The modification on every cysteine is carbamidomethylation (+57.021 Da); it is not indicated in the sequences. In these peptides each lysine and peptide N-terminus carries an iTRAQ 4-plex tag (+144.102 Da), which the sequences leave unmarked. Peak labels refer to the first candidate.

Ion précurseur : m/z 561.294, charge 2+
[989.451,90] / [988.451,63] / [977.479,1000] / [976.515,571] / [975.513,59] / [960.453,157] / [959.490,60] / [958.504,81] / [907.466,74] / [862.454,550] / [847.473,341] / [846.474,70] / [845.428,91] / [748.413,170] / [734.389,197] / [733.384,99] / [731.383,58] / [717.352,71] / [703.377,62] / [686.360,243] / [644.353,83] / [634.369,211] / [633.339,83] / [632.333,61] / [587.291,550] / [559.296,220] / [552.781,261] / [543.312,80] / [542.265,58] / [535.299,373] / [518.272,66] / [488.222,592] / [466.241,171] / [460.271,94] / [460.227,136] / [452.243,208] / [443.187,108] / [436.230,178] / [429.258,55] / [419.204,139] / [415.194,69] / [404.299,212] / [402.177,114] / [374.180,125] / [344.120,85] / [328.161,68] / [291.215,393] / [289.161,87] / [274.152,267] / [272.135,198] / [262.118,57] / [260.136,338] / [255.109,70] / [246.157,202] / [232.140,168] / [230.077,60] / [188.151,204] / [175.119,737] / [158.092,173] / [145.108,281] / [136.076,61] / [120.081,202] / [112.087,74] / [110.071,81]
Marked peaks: 112.09 (imm R-NH3), 120.08 (imm F), 145.11 (cleaved tag), 158.09 (y1-NH3), 175.12 (y1), 232.14 (a1), 260.14 (b1), 262.12 (int(FN)), 272.14 (y2-NH3), 289.16 (y2), 328.16 (int(NNV)), 374.18 (b2), 419.20 (y3-NH3), 436.23 (y3), 460.23 (a3), 488.22 (b3), 518.27 (y4-NH3), 535.30 (y4), 552.78 (p-NH3++), 559.30 (a4), 587.29 (b4), 634.37 (y5), 686.36 (b5), 731.38 (y6-NH3), 748.41 (y6), 845.43 (y7-NH3), 862.45 (y7)
Best hit: DNNVVFNR
P(correct): 99%
Alternatives: none found
Modified residues: only the fixed ones
Calculated mass: 1120.5747 Da
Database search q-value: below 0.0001
Source protein: Mitochondrial import inner membrane translocase subunit TIM44 (Timm44, O35857)
Taxon: Mus musculus
Residues the ladder does not order: none

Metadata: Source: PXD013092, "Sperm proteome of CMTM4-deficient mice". Origin (species): Mus musculus. Sample conditions: material: sperm; itraq mix: Cmtm4 knockout and wild type. The digest was prepared with trypsin. Data were collected on Q Exactive.